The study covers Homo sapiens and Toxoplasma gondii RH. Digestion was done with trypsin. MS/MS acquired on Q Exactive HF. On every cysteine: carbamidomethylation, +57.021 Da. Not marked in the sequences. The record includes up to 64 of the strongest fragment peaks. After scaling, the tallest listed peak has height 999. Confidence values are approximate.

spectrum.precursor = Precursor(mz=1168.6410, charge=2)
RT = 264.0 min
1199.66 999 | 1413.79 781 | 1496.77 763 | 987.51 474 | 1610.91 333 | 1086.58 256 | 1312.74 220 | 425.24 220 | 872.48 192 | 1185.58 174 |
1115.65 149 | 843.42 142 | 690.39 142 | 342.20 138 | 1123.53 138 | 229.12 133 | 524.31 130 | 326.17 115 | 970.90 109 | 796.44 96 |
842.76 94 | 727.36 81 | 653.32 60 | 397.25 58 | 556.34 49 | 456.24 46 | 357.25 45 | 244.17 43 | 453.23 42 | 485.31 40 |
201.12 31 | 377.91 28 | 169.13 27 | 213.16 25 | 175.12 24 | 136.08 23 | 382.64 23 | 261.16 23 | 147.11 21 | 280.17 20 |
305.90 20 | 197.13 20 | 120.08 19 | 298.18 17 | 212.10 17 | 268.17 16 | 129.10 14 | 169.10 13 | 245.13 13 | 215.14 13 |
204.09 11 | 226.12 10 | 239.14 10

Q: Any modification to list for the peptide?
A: No modifications to list.

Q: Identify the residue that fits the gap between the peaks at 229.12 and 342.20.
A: The gap comes to 113.08. The residue that fits is leucine or isoleucine (L/I), residue mass 113.08.

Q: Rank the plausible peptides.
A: VELVNDGPVTILVDSTQAQLPK
Estimated probability: 99%
Next best: none found

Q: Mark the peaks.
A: 147.11 y1; 244.17 y2; 357.25 y3; 485.31 y4; 556.34 y5; 872.48 y8; 987.51 y9; 1086.58 y10; 1199.66 y11; 1312.74 y12; 1413.79 y13; 229.12 b2; 342.20 b3; 727.36 b7; 129.10 y1-H2O; 653.32 b6-NH3; 201.12 a2; 169.13 internal PV-CO; 197.13 internal PV; 213.16 internal LV; 215.14 internal TI; 456.24 internal ELVN

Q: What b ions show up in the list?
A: b2, b3 and b7.

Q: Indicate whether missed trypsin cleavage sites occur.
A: No missed cleavages.

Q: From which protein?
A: D-aminoacyl-tRNA deacylase (BN1205_071030, B9PQI4, Toxoplasma gondii), residues 138 to 159.

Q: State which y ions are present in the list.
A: y1, y2, y3, y4, y5, y8, y9, y10, y11, y12 and y13.